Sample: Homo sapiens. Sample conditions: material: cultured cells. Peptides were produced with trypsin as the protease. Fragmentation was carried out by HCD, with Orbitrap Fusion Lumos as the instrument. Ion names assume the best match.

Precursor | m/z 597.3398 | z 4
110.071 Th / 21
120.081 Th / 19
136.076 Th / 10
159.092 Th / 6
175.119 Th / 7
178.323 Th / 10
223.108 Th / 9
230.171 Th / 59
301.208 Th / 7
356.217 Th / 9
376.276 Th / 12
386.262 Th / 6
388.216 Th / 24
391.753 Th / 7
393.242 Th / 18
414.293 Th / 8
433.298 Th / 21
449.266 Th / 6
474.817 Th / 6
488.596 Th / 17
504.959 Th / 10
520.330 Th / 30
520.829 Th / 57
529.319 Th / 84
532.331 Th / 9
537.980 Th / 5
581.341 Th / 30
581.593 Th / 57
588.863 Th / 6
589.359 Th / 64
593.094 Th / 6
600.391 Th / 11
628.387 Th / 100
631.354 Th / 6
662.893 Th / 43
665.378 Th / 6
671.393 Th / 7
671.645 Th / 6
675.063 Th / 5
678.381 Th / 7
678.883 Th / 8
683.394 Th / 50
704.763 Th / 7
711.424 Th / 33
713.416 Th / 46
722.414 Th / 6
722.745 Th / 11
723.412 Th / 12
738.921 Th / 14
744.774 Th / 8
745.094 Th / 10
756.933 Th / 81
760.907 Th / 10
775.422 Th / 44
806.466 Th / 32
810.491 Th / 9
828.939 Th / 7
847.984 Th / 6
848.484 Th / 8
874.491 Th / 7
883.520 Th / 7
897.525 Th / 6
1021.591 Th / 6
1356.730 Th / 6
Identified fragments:
m/z 628.387: b4
m/z 529.319: b3
m/z 756.933: y9(2+)
m/z 589.359: y6(2+)
m/z 230.171: tag ion
m/z 581.593: parent-CH4SO(4+) iso1
m/z 520.829: y5(2+)
m/z 683.394: y4
m/z 713.416: y8(2+)
m/z 775.422: b5
m/z 662.893: y7(2+)
m/z 711.424: b5-CH4SO
m/z 806.466: y10(2+)
m/z 520.330: y3
m/z 581.341: parent-CH4SO(4+)
m/z 433.298: y2
m/z 110.071: immonium H
m/z 120.081: immonium F
m/z 393.242: y6(3+)
m/z 376.276: y1
m/z 600.391: a4
m/z 136.076: immonium Y
m/z 504.959: y9(3+)
m/z 810.491: b6-CH4SO
m/z 414.293: b2
m/z 301.208: b1
m/z 874.491: b6
m/z 897.525: b7-CH4SO
m/z 665.378: y4-H2O
m/z 537.980: y10(3+)
Likeliest peptide: [TMT6plex]-ALDVM[Oxidation]VSTFHK[TMT6plex]YSGK[TMT6plex]
Reliability: confident, 99%
Chemical formula: C100[13C]12H179N22[15N]3O29S
Share of listed intensity explained: 77%
Cleavages seen: 14 of 14
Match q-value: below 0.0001
Taxon: Homo sapiens
Measured neutral mass: 2385.330 Da